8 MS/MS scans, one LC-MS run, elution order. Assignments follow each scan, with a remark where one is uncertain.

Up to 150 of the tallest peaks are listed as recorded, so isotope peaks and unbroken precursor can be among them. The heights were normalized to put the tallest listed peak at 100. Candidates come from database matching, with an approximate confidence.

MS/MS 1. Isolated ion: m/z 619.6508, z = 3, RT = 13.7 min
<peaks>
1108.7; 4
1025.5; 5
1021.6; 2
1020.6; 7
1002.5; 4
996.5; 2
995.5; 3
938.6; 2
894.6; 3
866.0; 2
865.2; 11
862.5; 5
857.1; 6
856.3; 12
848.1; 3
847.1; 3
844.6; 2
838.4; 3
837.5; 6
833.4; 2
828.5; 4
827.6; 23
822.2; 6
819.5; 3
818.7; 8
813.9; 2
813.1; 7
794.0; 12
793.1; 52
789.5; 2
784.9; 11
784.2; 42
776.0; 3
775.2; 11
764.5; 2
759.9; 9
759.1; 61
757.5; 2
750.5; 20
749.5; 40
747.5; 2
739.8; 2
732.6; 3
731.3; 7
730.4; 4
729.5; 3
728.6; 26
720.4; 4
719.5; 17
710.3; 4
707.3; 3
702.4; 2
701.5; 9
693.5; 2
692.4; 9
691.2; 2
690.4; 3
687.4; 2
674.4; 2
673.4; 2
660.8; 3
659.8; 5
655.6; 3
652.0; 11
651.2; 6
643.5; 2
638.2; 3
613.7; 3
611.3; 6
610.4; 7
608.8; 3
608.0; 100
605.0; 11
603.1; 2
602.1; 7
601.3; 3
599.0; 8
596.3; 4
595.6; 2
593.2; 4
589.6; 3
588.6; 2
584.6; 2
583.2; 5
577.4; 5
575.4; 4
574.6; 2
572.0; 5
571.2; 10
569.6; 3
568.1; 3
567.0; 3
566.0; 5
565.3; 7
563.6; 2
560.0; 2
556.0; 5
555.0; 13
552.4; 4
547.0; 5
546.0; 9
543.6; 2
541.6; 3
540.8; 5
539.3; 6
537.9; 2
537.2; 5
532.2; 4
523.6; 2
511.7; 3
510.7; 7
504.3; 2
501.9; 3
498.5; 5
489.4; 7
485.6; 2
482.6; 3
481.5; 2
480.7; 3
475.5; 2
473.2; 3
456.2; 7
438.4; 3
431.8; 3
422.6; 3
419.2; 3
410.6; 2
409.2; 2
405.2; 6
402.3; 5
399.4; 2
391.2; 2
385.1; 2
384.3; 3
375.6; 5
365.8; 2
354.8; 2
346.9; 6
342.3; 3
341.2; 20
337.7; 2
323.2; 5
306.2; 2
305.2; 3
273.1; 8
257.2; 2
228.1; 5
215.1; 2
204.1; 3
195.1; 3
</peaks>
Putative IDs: {"[+57.0215]-SKEHANIGTIGHVDHGK": 0.75, "SK[+57.0215]EHANIGTIGHVDHGK": 0.10}
The fragments leave the site open.
Fragment ions (best match):
204.1 → y2 +GK
341.2 → y3 +H
456.2 → y4 +D
692.4 → y6 +HV
749.5 → y7 +G
862.5 → y8 +I
1020.6 → y10 +GT
728.6 → y14++
793.1 → y15++ +E
273.1 → b2 +[+57.0215]-SK
402.3 → b3 +E
539.3 → b4 +H
610.4 → b5 +A
837.5 → b7 +NI
995.5 → b9 +GT
1108.7 → b10 +I
555.0 → b10++
652.0 → b12++ +GH
701.5 → b13++ +V
759.1 → b14++ +D
827.6 → b15++ +H
856.3 → b16++ +G
571.2 → b16+++
719.5 → y14-H2O++
784.2 → y15-H2O++
693.5 → y6 isotope
750.5 → y7 isotope
838.4 → b7 isotope
996.5 → b9 isotope
1021.6 → y10 isotope

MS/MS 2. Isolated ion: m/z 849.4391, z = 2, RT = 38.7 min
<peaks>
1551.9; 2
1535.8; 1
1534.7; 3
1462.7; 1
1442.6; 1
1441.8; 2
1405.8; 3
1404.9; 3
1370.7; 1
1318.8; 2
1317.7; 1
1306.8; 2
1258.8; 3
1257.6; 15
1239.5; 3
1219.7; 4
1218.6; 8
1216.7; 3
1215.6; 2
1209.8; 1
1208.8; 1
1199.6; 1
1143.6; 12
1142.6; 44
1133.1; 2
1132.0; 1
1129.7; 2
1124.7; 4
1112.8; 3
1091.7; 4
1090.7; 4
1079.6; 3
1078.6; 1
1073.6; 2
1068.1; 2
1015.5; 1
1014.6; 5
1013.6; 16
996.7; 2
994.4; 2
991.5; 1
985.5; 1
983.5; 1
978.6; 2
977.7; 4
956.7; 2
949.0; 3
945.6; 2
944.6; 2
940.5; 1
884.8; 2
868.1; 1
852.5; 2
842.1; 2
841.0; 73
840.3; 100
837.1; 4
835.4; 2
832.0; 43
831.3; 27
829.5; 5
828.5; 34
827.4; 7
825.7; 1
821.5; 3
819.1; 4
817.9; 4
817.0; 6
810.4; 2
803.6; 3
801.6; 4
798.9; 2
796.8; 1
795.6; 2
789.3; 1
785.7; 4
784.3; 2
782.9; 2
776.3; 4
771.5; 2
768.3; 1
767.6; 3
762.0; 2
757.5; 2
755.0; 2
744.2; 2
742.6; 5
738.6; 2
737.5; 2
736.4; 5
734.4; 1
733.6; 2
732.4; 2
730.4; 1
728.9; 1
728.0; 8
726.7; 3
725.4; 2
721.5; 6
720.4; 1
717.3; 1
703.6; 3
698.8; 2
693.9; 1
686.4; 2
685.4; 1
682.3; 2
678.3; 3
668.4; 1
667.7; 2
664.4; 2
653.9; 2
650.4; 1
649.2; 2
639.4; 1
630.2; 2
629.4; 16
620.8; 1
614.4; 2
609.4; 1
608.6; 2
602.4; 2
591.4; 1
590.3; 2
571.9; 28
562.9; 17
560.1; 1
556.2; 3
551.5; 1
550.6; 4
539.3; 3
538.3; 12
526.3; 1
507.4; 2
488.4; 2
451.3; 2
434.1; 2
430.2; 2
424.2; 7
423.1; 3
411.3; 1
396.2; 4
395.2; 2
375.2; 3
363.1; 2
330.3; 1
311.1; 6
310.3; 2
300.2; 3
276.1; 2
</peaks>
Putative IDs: {"QQALN[+0.9840]EGKPENIVEK": 0.99}
Fragment ions:
276.1 → y2 +EK
375.2 → y3 +V
602.4 → y5 +NI
828.5 → y7 +PE
1013.6 → y9 +GK
1142.6 → y10 +E
571.9 → y10++
1257.6 → y11 +N[+0.9840]
629.4 → y11++
721.5 → y13++ +AL
556.2 → b5
1124.7 → y10-H2O
562.9 → y10-H2O++
311.1 → b3-NH3
424.2 → b4-NH3
538.3 → b5-H2O
1079.6 → b10-NH3
1534.7 → b14-NH3
300.2 → a3
840.3 → parent-H2O++
829.5 → y7 isotope
1014.6 → y9 isotope
1143.6 → y10 isotope
1535.8 → b14-NH3 isotope

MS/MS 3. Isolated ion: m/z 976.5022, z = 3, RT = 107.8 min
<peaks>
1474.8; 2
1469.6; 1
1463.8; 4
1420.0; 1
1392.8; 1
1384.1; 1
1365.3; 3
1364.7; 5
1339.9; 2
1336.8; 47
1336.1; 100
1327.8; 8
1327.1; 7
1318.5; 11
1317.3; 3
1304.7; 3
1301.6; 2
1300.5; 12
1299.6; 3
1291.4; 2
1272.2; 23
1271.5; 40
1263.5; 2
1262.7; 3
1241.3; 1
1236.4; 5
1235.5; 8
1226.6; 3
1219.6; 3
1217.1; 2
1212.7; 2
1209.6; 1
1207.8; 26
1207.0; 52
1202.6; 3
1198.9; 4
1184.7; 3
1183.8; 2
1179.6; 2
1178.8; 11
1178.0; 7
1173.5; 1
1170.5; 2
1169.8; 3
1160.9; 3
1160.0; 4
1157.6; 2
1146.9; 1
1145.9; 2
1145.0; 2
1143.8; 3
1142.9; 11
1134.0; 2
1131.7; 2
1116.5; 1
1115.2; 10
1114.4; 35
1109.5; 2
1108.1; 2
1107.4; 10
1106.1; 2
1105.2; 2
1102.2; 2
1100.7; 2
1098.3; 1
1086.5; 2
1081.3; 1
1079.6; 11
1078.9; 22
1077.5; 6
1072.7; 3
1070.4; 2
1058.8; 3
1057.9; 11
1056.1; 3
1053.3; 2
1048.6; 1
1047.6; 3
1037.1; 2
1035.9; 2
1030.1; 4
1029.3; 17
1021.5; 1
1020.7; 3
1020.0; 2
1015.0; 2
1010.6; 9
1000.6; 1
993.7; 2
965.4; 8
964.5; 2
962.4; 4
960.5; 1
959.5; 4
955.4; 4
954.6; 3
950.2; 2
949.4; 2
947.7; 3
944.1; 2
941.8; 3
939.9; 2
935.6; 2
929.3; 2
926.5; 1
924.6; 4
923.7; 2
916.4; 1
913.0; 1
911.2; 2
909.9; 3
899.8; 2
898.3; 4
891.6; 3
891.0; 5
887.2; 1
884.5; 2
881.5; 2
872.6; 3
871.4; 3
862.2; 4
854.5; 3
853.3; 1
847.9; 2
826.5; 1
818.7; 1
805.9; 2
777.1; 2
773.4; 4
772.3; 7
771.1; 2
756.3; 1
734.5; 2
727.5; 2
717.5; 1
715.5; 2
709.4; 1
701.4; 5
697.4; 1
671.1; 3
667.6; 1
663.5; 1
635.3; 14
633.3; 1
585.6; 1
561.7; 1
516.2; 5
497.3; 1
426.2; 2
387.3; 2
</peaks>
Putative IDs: {"[+57.0215]-SLEEGQAVEFEVVEGDRGPQAANVVKL": 0.65}
Fragment ions:
727.5 → y14++
964.5 → y18++
1029.3 → y19++ +E
1078.9 → y20++ +V
1114.4 → y21++ +A
1207.0 → y23++ +GQ
1271.5 → y24++ +E
1336.1 → y25++ +E
516.2 → b4
701.4 → b6 +GQ
772.3 → b7 +A
871.4 → b8 +V
1474.8 → b13
1107.4 → b20++
1142.9 → b21++ +A
1178.8 → b22++ +A
773.4 → b7 isotope

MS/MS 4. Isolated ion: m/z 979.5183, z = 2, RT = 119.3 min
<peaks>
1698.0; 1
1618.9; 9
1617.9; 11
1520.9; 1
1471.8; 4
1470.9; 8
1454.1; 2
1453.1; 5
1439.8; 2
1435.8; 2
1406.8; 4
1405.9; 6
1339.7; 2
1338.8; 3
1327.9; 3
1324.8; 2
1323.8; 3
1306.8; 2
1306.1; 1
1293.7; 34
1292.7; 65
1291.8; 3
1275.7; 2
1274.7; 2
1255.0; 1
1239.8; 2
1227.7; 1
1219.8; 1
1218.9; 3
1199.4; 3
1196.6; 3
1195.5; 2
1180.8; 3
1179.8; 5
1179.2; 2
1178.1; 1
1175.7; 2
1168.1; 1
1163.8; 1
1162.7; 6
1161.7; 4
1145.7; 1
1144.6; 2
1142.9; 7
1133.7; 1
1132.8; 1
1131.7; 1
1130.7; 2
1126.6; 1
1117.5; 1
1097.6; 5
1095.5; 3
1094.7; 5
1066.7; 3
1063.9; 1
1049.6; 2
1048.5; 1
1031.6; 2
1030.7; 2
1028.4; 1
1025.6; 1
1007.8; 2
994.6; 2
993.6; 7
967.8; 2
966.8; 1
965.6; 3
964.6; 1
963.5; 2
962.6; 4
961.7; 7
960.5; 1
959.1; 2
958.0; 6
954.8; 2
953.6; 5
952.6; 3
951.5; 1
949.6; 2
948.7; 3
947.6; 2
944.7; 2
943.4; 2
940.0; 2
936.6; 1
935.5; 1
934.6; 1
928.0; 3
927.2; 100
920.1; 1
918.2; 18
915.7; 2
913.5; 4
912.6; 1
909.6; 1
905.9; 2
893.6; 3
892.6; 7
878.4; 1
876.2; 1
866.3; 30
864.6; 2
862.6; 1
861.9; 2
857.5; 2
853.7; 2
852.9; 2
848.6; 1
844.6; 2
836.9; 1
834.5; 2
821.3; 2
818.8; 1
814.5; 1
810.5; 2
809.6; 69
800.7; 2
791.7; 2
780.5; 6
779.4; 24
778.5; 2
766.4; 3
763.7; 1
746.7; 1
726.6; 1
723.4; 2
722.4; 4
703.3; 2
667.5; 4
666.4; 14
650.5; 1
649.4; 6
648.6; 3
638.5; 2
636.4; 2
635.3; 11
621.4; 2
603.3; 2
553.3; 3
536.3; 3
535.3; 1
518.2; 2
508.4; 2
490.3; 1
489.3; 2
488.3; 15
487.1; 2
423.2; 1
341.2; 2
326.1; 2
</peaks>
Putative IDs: {"LNLPDLPTTTIGSFPQ[+0.9840]SR": 0.95}
Fragment ions:
488.3 → y4
635.3 → y5 +F
722.4 → y6 +S
779.4 → y7 +G
892.6 → y8 +I
993.6 → y9 +T
1094.7 → y10 +T
1292.7 → y12 +PT
1405.9 → y13 +L
1617.9 → y15 +PD
809.6 → y15++
866.3 → y16++ +L
553.3 → b5
666.4 → b6 +L
965.6 → b9 +PTT
1066.7 → b10 +T
1179.8 → b11 +I
1323.8 → b13 +GS
1470.9 → b14 +F
1274.7 → y12-H2O
1275.7 → y12-NH3
536.3 → b5-NH3
649.4 → b6-NH3
1161.7 → b11-H2O
1162.7 → b11-NH3
489.3 → y4 isotope
636.4 → y5 isotope
650.5 → b6-NH3 isotope
667.5 → b6 isotope
723.4 → y6 isotope
780.5 → y7 isotope
893.6 → y8 isotope
966.8 → b9 isotope
994.6 → y9 isotope
1095.5 → y10 isotope
1163.8 → b11-NH3 isotope
1180.8 → b11 isotope
1293.7 → y12 isotope
1324.8 → b13 isotope
1406.8 → y13 isotope
1471.8 → b14 isotope
1618.9 → y15 isotope

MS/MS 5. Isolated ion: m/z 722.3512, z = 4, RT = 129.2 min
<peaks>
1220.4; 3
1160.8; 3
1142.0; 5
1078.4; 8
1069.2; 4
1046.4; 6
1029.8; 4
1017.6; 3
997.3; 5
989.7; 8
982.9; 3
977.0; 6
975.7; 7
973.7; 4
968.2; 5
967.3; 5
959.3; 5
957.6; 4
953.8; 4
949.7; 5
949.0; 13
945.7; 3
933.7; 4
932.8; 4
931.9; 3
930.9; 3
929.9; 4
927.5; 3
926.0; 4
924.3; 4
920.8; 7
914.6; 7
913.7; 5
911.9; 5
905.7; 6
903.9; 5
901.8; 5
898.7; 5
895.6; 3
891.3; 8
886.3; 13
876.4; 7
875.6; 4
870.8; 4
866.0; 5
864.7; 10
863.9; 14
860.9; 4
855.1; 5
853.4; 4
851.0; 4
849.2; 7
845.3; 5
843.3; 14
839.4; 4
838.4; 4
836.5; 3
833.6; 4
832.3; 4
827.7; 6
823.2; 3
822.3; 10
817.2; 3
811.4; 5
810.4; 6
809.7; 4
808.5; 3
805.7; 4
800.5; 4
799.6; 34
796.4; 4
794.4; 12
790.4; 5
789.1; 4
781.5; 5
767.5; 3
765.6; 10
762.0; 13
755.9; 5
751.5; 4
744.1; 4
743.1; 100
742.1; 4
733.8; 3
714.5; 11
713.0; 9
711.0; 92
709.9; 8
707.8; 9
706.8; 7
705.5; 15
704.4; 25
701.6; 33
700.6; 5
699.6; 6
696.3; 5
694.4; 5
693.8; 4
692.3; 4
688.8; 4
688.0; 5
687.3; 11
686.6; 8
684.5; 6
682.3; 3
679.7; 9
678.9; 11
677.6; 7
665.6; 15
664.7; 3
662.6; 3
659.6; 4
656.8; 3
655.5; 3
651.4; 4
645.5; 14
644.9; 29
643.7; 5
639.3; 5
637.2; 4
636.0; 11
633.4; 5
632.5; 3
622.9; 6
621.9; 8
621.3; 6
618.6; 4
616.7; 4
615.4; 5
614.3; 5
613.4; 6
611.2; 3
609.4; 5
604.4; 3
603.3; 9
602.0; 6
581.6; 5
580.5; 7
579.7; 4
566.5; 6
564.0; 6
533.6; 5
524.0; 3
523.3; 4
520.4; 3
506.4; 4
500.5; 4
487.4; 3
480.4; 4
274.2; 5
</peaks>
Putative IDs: {"NDEFDRVLGLELGADDYMTKPFSPR isolated at M+1": 0.98}
Fragment ions:
603.3 → y5
678.9 → y11++
743.1 → y13++ +GA
799.6 → y14++ +L
863.9 → y15++ +E
949.0 → y17++ +GL
886.3 → y23+++
876.4 → b7
989.7 → b8 +L
644.9 → b11++ +GLE
701.6 → b12++ +L
765.6 → b14++ +GA
762.0 → b20+++
714.5 → y12++ or y6-NH3
794.4 → y21+++ or b21+++
843.3 → y22+++ or b22+++
604.4 → y5 isotope

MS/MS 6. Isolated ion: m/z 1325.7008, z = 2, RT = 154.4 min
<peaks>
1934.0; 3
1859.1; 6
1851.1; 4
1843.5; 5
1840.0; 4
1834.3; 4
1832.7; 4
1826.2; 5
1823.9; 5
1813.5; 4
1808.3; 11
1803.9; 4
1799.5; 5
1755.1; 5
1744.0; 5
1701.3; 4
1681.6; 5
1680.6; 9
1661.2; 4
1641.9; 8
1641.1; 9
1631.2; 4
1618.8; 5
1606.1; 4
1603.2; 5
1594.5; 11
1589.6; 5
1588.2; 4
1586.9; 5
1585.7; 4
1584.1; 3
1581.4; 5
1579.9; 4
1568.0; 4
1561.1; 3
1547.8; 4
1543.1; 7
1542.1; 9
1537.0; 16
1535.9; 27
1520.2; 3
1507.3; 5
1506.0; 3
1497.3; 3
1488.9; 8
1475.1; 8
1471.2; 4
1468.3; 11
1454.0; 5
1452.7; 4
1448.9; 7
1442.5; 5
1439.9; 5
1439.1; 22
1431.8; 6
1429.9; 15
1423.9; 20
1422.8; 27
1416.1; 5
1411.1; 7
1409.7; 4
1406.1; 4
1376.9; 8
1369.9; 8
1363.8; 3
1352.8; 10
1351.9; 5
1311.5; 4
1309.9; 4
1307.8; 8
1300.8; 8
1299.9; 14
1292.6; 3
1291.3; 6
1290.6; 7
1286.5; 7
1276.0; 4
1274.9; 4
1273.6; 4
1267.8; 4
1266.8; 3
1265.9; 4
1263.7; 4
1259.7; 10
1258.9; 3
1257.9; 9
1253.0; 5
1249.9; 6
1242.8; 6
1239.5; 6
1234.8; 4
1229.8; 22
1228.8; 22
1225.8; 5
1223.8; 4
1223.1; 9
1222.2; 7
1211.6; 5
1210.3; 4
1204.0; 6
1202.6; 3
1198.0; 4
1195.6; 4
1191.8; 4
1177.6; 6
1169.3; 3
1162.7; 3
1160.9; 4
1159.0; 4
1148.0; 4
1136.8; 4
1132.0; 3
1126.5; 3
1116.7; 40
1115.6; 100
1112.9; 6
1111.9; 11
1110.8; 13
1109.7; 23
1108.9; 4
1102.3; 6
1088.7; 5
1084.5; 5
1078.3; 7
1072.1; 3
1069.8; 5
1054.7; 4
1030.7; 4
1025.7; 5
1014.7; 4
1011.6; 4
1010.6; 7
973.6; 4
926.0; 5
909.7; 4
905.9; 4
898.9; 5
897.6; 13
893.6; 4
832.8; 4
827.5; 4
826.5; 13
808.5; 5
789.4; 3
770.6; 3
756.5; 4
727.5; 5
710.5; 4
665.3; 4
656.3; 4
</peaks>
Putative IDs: {"[+57.0215]-NVEQAGAVALVLEAIPNDLAEEISK": 0.40}
Fragment ions:
1115.6 → y10
1228.8 → y11 +I
1299.9 → y12 +A
1542.1 → y14 +LE
1641.1 → y15 +V
656.3 → b6
727.5 → b7 +A
826.5 → b8 +V
897.6 → b9 +A
1010.6 → b10 +L
1109.7 → b11 +V
1351.9 → b13 +LE
1422.8 → b14 +A
1535.9 → b15 +I
710.5 → b7-NH3
808.5 → b8-H2O
827.5 → b8 isotope
1011.6 → b10 isotope
1110.8 → b11 isotope
1116.7 → y10 isotope
1300.8 → y12 isotope
1423.9 → b14 isotope
1537.0 → b15 isotope
1543.1 → y14 isotope

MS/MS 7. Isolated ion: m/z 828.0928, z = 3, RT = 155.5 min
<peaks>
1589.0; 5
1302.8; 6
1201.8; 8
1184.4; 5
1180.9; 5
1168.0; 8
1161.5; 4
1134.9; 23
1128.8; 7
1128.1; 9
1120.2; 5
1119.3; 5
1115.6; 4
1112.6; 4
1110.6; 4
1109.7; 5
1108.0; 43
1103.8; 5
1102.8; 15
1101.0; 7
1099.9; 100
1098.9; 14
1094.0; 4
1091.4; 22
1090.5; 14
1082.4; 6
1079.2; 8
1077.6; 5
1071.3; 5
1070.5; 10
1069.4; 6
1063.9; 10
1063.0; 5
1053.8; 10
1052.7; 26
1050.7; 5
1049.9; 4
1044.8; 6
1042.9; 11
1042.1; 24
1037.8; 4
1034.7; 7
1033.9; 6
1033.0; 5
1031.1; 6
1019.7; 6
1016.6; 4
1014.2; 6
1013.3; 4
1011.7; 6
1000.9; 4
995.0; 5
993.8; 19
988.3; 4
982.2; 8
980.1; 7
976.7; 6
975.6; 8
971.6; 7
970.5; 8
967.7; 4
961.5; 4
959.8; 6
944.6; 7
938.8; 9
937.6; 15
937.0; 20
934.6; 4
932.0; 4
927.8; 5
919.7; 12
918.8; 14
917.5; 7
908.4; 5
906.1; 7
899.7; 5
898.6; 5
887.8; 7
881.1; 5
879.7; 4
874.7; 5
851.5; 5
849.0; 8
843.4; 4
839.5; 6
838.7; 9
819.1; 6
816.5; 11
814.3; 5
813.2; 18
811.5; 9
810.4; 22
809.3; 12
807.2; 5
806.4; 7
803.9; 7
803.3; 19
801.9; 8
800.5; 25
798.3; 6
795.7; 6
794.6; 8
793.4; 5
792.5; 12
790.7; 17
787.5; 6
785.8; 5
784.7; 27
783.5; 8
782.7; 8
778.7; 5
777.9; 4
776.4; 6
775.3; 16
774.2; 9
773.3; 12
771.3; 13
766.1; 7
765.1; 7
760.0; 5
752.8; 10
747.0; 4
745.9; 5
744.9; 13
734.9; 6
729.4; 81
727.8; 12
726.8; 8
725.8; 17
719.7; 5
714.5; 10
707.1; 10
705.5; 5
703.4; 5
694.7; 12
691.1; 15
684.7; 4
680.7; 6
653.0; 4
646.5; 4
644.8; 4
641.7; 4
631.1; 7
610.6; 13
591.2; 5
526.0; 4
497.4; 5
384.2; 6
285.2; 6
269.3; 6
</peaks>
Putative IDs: {"[+57.0215]-NIDGSKDISDVTKDVIDILDHL": 0.55, "NIDGSK[+57.0215]DISDVTKDVIDILDHL": 0.15}
The fragments leave the site open.
Fragment ions (best match):
269.3 → y2 +HL
497.4 → y4 +LD
610.6 → y5 +I
725.8 → y6 +D
838.7 → y7 +I
1052.7 → y9 +DV
1180.9 → y10 +K
691.1 → y12++ +VT
970.5 → y17++
1099.9 → y20++ +DGS
771.3 → y21+++ +I
285.2 → b2 +[+57.0215]-NI
787.5 → b7
1102.8 → b10 +ISD
1201.8 → b11 +V
1302.8 → b12 +T
937.0 → b17++
993.8 → b18++ +I
1108.0 → b20++ +LD
707.1 → b13-H2O++
1098.9 → b20-H2O++
726.8 → y6 isotope
1053.8 → y9 isotope
1103.8 → b10 isotope

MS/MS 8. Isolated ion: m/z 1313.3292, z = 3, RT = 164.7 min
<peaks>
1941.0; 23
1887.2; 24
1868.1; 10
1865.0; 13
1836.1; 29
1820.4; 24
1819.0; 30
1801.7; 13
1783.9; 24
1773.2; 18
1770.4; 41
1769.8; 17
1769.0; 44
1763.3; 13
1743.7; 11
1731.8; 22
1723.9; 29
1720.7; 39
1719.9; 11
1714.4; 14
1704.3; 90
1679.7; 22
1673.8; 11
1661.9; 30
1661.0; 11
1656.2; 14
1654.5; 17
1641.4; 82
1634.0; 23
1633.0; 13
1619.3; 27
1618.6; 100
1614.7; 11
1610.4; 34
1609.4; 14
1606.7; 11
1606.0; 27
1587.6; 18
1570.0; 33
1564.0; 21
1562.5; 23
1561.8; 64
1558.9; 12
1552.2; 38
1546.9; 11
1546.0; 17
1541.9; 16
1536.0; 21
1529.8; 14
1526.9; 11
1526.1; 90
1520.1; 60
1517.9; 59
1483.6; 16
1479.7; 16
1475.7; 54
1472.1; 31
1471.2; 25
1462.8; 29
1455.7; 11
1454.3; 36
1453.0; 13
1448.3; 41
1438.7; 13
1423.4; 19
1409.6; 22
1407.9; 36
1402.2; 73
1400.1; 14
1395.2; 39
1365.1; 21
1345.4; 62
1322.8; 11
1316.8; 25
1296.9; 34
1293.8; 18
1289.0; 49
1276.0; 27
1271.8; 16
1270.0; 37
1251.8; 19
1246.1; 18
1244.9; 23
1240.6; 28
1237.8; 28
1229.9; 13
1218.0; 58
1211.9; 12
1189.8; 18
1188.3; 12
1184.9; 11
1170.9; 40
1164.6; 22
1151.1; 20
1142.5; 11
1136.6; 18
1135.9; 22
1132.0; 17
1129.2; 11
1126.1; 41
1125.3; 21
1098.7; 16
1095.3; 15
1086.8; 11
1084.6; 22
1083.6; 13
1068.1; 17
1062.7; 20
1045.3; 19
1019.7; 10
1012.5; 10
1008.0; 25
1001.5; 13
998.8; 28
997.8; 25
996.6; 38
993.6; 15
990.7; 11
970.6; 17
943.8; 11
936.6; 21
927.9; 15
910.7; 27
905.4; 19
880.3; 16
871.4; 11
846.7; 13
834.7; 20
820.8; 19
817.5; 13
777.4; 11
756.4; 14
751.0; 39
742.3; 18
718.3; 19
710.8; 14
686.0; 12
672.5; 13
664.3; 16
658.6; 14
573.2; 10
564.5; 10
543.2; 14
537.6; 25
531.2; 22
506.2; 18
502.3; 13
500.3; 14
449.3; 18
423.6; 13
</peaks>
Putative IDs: no peptide assigned

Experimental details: Organism: Staphylococcus aureus subsp. aureus str. Newman. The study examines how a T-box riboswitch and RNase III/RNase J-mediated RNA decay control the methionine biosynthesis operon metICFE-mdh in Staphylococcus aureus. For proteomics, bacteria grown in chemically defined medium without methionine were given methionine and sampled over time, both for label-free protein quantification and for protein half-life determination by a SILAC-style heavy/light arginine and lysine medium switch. The sample: strain: Newman; material: cells; medium: chemically defined medium without methionine; treatment: methionine addition after methionine deprivation; dose: 10 mM methionine; time: 240 min after methionine addition; method: Orbitrap Elite, label-free. Peptides were produced with trypsin as the protease. Fragmented using CID. The fragment scans are low resolution (about ±0.5 m/z).